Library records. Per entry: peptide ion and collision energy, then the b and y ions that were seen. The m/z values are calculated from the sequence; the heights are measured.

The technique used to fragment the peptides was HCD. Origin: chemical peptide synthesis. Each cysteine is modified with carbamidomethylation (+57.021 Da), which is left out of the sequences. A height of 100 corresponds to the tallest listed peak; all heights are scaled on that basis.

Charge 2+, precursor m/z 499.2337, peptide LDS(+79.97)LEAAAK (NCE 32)
147.113(39%) [y1]
218.150(46%) [y2]
229.118(60%) [b2]
245.137(1%) [y5^2+]
289.187(47%) [y3]
360.224(87%) [y4]
396.117(15%) [b3]
489.267(100%) [y5]
602.351(43%) [y6]
638.243(3%) [b5]
709.280(2%) [b6]
769.349(43%) [y7]
884.376(42%) [y8]

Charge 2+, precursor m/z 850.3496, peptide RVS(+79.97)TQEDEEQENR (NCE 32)
175.119(32%) [y1]
256.177(33%) [b2]
289.162(63%) [y2]
418.204(8%) [y3]
423.175(4%) [b3]
524.223(2%) [b4]
546.263(40%) [y4]
652.281(7%) [b5]
675.306(28%) [y5]
781.324(17%) [b6]
804.348(100%) [y6]
896.351(21%) [b7]
919.375(27%) [y7]
1025.394(8%) [b8]
1048.418(17%) [y8]
1154.436(7%) [b9]
1176.476(16%) [y9]
1277.524(39%) [y10]
1411.537(6%) [b11]
1444.522(5%) [y11]
1525.580(3%) [b12]

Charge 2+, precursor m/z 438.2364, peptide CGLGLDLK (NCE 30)
147.113(51%) [y1]
218.059(72%) [b2]
260.197(88%) [y2]
329.710(4%) [y6^2+]
331.143(36%) [b3]
375.224(19%) [y3]
388.165(7%) [b4]
488.308(14%) [y4]
501.249(3%) [b5]
545.329(100%) [y5]
616.276(9%) [b6]
658.413(45%) [y6]
715.435(57%) [y7]

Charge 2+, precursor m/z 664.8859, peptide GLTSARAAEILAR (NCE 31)
171.113(17%) [b2]
175.119(100%) [y1]
246.156(11%) [y2]
272.160(12%) [b3]
359.240(11%) [y3]
429.227(9%) [b9^2+]
430.230(3%) [b5]
450.275(4%) [y8^2+]
472.324(52%) [y4]
485.769(12%) [b10^2+]
529.309(8%) [y10^2+]
542.311(3%) [b11^2+]
579.833(6%) [y11^2+]
586.331(14%) [b6]
601.367(10%) [y5]
636.375(7%) [y12^2+]
657.368(10%) [b7]
672.404(22%) [y6]
728.405(4%) [b8]
743.441(41%) [y7]
857.448(57%) [b9]
970.532(33%) [b10]
1083.616(21%) [b11]
1154.653(37%) [b12]

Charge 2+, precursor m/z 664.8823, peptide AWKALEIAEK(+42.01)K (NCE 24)
147.113(8%) [y1]
258.124(26%) [b2]
317.218(20%) [y2]
386.219(10%) [b3]
442.255(1%) [b8^2+]
446.261(11%) [y3]
457.256(26%) [b4]
517.298(21%) [y4]
536.324(100%) [y9^2+]
570.340(18%) [b5]
591.830(2%) [b10^2+]
629.364(17%) [y10^2+]
630.382(22%) [y5]
699.382(13%) [b6]
759.425(33%) [y6]
812.466(13%) [b7]
872.509(42%) [y7]
883.504(6%) [b8]
943.546(90%) [y8]
1012.546(10%) [b9]
1071.641(28%) [y9]
1182.652(10%) [b10]

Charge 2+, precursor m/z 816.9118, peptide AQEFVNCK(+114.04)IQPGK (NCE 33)
147.113(10%) [y1]
200.103(53%) [b2]
204.134(22%) [y2]
301.187(100%) [y3]
329.146(38%) [b3]
429.246(11%) [y4]
476.214(12%) [b4]
542.330(6%) [y5]
575.282(5%) [b5]
689.325(2%) [b6]
784.468(8%) [y6]
849.356(3%) [b7]
944.498(15%) [y7]
1058.541(35%) [y8]
1091.494(2%) [b8]
1157.609(17%) [y9]
1204.578(3%) [b9]
1304.678(10%) [y10]
1332.636(2%) [b10]
1433.721(10%) [y11]